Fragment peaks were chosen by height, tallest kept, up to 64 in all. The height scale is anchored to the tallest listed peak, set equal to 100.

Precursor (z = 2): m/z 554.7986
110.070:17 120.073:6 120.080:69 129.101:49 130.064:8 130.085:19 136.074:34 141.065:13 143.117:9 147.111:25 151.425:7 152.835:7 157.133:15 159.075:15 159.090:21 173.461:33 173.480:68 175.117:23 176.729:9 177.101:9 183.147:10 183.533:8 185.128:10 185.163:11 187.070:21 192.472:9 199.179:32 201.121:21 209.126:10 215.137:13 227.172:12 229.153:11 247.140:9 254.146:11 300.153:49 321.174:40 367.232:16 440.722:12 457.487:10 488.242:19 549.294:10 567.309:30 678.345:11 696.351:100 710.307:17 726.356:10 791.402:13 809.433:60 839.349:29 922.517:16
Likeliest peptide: ADLIEFVSSK
Reliability: 99%
Precursor error: +1.3 ppm
Intensity explained: 52%
Cleavages seen: 6 of 9
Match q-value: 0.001
Fragment ions:
mz,ion
120.080,imm. F
129.101,y1-H2O
130.085,y1-NH3
147.111,y1
159.075,a2
187.070,b2
199.179,internal LI-CO
227.172,internal LI
247.140,internal FV
300.153,b3
321.174,y3
549.294,y5-H2O
567.309,y5
678.345,y6-H2O
696.351,y6
809.433,y7
922.517,y8

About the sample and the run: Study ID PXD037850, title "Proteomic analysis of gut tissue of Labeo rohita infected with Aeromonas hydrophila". Sample from Labeo rohita. Conditions of this sample: material: intestine tissue; treatment: vehicle (PBS injection); time: 48 hours post infection. Protein cleavage by trypsin. Tandem mass spectra were obtained on Orbitrap Fusion by means of HCD fragmentation.